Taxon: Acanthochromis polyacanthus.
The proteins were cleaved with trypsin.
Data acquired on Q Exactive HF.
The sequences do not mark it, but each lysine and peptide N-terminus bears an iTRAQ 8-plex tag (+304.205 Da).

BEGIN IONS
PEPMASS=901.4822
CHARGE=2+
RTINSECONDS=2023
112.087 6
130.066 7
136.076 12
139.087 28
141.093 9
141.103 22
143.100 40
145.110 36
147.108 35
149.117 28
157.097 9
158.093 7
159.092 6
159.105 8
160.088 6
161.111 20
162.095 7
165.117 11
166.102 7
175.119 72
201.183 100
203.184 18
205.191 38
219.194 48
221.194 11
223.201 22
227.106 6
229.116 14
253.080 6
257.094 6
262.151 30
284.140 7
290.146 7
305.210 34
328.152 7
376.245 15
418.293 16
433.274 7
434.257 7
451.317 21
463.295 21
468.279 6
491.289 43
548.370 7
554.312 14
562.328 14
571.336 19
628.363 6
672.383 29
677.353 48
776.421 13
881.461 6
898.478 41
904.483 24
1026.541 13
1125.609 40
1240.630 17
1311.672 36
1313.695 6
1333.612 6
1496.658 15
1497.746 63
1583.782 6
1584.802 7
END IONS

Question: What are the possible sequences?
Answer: WADVQPETPWLR (very high)

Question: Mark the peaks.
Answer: imm R-NH3 at 112.087, y1-NH3 at 158.093, imm W at 159.092, y1 at 175.119, int PW at 284.140, int PET at 328.152, a1 at 463.295, b1 at 491.289, y4-NH3 at 554.312, b2 at 562.328, y4 at 571.336, y5 at 672.383, b3 at 677.353, b4 at 776.421, y7-NH3 at 881.461, y7 at 898.478, b5 at 904.483, y8 at 1026.541, y9 at 1125.609, y10 at 1240.630, y11 at 1311.672, b10-NH3 at 1497.746

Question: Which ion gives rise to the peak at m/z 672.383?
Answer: That peak, m/z 672.383, is y5: the last 5 residues (TPWLR), charge 1+.

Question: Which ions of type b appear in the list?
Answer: b1, b2, b3, b4 and b5.

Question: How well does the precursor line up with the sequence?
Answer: Calculated m/z: 901.4806; error: +1.8 ppm.

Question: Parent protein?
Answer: Natriuretic peptide C-like (A0A3Q1GFT2), residues 78 to 89.